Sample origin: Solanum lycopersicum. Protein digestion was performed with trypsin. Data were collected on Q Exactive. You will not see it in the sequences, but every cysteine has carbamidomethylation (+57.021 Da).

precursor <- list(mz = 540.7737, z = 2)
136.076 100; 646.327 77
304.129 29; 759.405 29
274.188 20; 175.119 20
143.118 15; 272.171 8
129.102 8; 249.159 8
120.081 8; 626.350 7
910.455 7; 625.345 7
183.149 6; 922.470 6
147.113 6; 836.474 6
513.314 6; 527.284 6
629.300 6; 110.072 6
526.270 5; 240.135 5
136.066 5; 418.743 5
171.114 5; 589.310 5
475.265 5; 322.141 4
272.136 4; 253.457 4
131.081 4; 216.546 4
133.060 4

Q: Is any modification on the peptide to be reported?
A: No.

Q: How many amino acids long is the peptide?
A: Residue count: 10.

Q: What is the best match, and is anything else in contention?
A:
#1 GTYLGNSVNR (prob. 99%)

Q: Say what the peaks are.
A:
131.081 → a2
136.076 → imm(Y)
143.118 → internal LG-CO
171.114 → internal LG
175.119 → y1
272.136 → y2-NH3
304.129 → b3-H2O
322.141 → b3
475.265 → y4
589.310 → y5
629.300 → y6-NH3
646.327 → y6
759.405 → y7
922.470 → y8

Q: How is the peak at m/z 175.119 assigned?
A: The peak at m/z 175.119 is the ion y1, which here means the last residue (R), charge 1+.

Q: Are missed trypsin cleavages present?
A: No.